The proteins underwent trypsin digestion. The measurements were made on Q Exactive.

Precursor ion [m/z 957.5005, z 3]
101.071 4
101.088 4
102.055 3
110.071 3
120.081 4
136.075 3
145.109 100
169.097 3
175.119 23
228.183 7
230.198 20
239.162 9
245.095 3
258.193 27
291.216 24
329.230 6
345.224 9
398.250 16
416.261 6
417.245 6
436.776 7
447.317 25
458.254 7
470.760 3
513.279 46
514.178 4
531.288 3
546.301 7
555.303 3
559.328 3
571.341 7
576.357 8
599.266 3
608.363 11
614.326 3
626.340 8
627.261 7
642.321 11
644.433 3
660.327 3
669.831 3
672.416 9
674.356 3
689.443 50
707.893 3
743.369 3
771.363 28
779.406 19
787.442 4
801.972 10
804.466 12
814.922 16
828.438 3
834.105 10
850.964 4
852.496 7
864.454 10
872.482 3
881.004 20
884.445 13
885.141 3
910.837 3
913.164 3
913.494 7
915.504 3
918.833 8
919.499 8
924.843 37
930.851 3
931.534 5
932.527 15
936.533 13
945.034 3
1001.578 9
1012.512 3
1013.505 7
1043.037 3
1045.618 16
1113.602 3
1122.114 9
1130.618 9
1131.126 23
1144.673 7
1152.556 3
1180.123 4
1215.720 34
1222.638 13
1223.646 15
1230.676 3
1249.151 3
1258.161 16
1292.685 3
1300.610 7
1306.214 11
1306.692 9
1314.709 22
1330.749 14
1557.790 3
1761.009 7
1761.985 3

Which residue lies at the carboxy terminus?
Lysine, written K.

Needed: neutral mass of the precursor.
Using (m/z − 1.00728) × 3, the mass is 2869.480 Da.

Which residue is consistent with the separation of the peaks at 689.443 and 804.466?
That is a gap of 115.023, so it matches aspartate (D) (residue mass 115.027).

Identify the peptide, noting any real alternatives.
[iTRAQ4plex]-IAS[Phospho]DEEIQGTK[iTRAQ4plex]DAVIQDLERK[iTRAQ4plex] (confident)

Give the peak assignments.
y1 at 291.22, y2 at 447.32, y3 at 576.36, y4 at 689.44, y4^2 at 345.22, y5 at 804.47, y6 at 932.53, y7 at 1045.62, y8 at 1144.67, y9 at 1215.72, y9^2 at 608.36, y10 at 1330.75, y11^2 at 801.97, y12^2 at 852.50, y13 at 1761.01, y13^2 at 881.00, y14^2 at 945.03, y15^2 at 1001.58, y17^2 at 1130.62, b1 at 258.19, b2 at 329.23, y3-NH3 at 559.33, y4-NH3 at 672.42, y5-NH3 at 787.44, y6-NH3 at 915.50, y6-NH3^2 at 458.25, y13-NH3^2 at 872.48, y14-NH3^2 at 936.53, y17-NH3^2 at 1122.11, y19-H3PO4^2 at 1222.64, y20-H3PO4^2 at 1258.16, b3-H3PO4 at 398.25, b4-H3PO4 at 513.28, b5-H3PO4 at 642.32, b6-H3PO4 at 771.36, b7-H3PO4 at 884.45, b8-H3PO4 at 1012.51, b12-H3PO4 at 1557.79, b12-H3PO4^2 at 779.41, b13-H3PO4^2 at 814.92, b14-H3PO4^2 at 864.45, a1 at 230.20, precursor-H3PO4^3 at 924.84, internal GTK[iTRAQ4plex]D at 546.30, imm(Q) at 101.07, imm(E) at 102.06, intact tag at 145.11, y17^2 iso1 at 1131.13